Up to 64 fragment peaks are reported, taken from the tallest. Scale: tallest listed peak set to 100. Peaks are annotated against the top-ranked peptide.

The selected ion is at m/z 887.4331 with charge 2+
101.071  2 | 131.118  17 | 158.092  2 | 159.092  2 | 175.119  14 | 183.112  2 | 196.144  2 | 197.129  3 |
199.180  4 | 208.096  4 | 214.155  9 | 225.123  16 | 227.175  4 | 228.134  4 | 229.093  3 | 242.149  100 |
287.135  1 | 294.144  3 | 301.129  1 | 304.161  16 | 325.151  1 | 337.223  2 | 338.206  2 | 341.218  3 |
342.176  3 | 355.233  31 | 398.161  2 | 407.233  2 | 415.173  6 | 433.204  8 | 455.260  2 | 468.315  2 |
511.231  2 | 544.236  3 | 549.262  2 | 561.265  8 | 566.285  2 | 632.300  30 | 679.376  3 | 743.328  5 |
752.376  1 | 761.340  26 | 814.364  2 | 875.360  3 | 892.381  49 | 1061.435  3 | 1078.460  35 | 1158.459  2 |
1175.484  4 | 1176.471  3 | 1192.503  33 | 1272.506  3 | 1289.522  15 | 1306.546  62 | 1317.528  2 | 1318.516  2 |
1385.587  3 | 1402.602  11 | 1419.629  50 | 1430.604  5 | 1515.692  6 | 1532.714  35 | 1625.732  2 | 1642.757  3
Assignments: 175.119 is y1, 304.161 is y2, 433.204 is y3, 561.265 is y4, 632.300 is y5, 761.340 is y6, 892.381 is y7, 1078.460 is y8, 1192.503 is y9, 1306.546 is y10, 1419.629 is y11, 1532.714 is y12, 242.149 is b2, 355.233 is b3, 468.315 is b4, 158.092 is y1-17, 287.135 is y2-17, 544.236 is y4-17, 743.328 is y6-18, 875.360 is y7-17, 1061.435 is y8-17, 1175.484 is y9-17, 1289.522 is y10-17, 1402.602 is y11-17, 1515.692 is y12-17, 1642.757 is y13-18, 225.123 is b2-17, 337.223 is b3-18, 338.206 is b3-17, 679.376 is b6-17, 214.155 is a2, 199.180 is IL-28 internal, 227.175 is IL internal, 228.134 is LN internal, 229.093 is NN internal, 301.129 is NW internal, 341.218 is ILN internal, 342.176 is LNN internal, 415.173 is NNW internal, 455.260 is ILNN internal, 101.071 is imm. Q, 159.092 is imm. W
Peptide: IQILNNWMEAQEER
Certainty: near certain
PTMs: none; Elemental formula: C76H120N22O25S; Monoisotopic mass: 1772.8516 Da; Intensity explained: 90%; Backbone bonds with an ion: 12 of 13; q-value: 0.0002; Neutral mass: 1772.852 Da; Stretches of unproven order: I1-Q2

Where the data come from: Sample details: material: cells. enzyme=trypsin. Instrument: Orbitrap Fusion Lumos.